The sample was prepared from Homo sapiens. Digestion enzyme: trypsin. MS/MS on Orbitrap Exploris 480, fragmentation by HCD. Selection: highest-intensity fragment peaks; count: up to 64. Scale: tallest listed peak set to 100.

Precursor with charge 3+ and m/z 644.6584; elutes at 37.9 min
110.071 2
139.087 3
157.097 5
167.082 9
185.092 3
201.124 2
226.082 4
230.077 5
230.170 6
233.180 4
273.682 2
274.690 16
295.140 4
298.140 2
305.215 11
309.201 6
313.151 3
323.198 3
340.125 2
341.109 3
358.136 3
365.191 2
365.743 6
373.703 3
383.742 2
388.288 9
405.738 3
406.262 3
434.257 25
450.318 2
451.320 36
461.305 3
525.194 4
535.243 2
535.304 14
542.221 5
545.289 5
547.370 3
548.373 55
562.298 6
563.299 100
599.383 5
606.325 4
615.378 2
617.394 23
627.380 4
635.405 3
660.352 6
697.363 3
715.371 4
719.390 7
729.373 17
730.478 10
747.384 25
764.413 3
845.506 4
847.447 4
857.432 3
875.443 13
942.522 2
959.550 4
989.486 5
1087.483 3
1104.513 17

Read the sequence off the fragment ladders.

The precursor's neutral mass is 1930.953 Da, given m/z 644.6584 and charge 3+.

y series | from C-terminus | start H2O + H+ (19.018):
y1 451.320: +432.302 = K(+304.21)
y2 548.373: +97.053 = P
y3 715.371: +166.998 = S(+79.97)
Final y -> MH+: 1216.59 = a gap, left open

With a proton (1.007) as the starting point, the b ladder from the N-terminus reads:
b1 434.257: +433.250 = E with the terminal +304.21
b2 563.299: +129.042 = E
b3 660.352: +97.053 = P
b4 747.384: +87.032 = S
b5 875.443: +128.059 = Q
b6 989.486: +114.043 = N
b7 1104.513: +115.027 = D

Joining the ladders at b 1104.513 and y 715.371: 113.08 = L/I

[TMTpro]-EEPSQNDIS[Phospho]PK[TMTpro] is the matched peptide, and its calculated mass is 1930.953 Da. Caveat: nothing in these steps tells L from I.

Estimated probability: 0.99
Assigned peaks:
- int(PS-28), 157.097
- int(PS-18), 167.082
- int(PS), 185.092
- int(ND), 230.077
- y2(2+), 274.690
- int(PSQ-18), 295.140
- whole tag, 305.215
- y3-98(2+), 309.201
- int(PSQ), 313.151
- int(QND), 358.136
- y4-98(2+), 365.743
- a1, 406.262
- b1, 434.257
- y1, 451.320
- a2, 535.304
- int(PSQND), 542.221
- b2-18, 545.289
- y2, 548.373
- b2, 563.299
- y3-98, 617.394
- b3, 660.352
- y3-18, 697.363
- y3, 715.371
- a4, 719.390
- b4-18, 729.373
- y4-98, 730.478
- b4, 747.384
- y5-98, 845.506
- a5, 847.447
- b5-18, 857.432
- b5, 875.443
- y6-98, 959.550
- b6, 989.486
- b7-17, 1087.483
- b7, 1104.513